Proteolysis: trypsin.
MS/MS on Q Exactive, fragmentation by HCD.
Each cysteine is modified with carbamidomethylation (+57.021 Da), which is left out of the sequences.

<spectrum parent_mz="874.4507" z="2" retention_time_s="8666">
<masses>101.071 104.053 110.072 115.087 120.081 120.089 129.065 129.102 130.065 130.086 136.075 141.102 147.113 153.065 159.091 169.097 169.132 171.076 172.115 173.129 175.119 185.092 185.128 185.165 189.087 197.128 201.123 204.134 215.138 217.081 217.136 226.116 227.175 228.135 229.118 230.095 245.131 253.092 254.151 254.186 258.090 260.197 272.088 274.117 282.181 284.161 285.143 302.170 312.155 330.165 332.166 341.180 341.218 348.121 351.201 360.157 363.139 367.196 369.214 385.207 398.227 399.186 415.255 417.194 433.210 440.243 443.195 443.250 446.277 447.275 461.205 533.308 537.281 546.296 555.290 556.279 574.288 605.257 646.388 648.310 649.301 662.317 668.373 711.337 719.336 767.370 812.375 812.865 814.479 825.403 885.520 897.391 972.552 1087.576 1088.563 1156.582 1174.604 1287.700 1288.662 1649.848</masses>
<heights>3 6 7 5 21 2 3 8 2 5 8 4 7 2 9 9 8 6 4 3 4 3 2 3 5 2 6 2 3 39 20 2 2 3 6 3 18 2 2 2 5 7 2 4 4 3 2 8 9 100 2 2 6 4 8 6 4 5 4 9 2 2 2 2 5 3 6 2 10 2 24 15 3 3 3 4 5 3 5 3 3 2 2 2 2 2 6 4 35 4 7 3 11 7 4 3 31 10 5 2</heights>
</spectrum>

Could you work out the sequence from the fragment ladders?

The precursor ion (m/z 874.4507, charge 2+) has a neutral mass of 1746.887 Da.

y series read C-terminus first; origin at water plus a proton (19.018):
y1 147.113: +128.095 = K
y2 260.197: +113.084 = L/I
y3 446.277: +186.080 = W
y4 533.308: +87.031 = S
y5 646.388: +113.080 = L/I
y7 814.479: +168.091 = a mass that would fit A + P
y8 885.520: +71.041 = A
y9 972.552: +87.032 = S
y10 1087.576: +115.024 = D
y11 1174.604: +87.028 = S
y12 1287.700: +113.096 = L/I
Last y ion to whole peptide (MH+): 460.19 = residues not identified by this step

b ladder as read from the N-terminus, with a proton (1.007) as the base:
b2 217.081: +216.074 = a mass that would fit D + T, or E + S
b3 330.165: +113.084 = L/I
b4 461.205: +131.040 = M
b5 574.288: +113.083 = L/I

These steps get as far as [216.074]LMLSDSA[168.091]LSWLK, leaving the gaps open. Each L may be isoleucine.

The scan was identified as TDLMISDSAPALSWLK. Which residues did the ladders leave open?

TD accounts for the 216.074 gap (calc. 216.075).
PA accounts for the 168.091 gap (calc. 168.090).
Peptide mass: 1746.886 Da (calculated).

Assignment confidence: confident, 99%
Ion assignments: 104.05 [Imm-M]; 129.10 [y1-H2O]; 130.09 [y1-NH3]; 141.10 [internal AP-CO]; 147.11 [y1]; 159.09 [Imm-W]; 169.10 [internal AP]; 173.13 [internal IS-CO]; 185.13 [internal AL]; 189.09 [a2]; 201.12 [internal IS]; 217.08 [b2]; 217.14 [internal LM-CO]; 229.12 [internal DL]; 245.13 [internal LM]; 260.20 [y2]; 274.12 [internal SW]; 282.18 [internal PAL]; 302.17 [a3]; 312.16 [b3-H2O]; 330.17 [b3]; 332.17 [internal MIS]; 360.16 [internal DLM]; 369.21 [internal PALS]; 433.21 [a4]; 443.20 [b4-H2O]; 446.28 [y3]; 461.21 [b4]; 533.31 [y4]; 546.30 [a5]; 555.29 [internal PALSW]; 556.28 [b5-H2O]; 574.29 [b5]; 646.39 [y5]; 668.37 [internal PALSWL]; 814.48 [y7]; 885.52 [y8]; 972.55 [y9]; 1087.58 [y10]; 1156.58 [y11-H2O]; 1174.60 [y11]; 1287.70 [y12]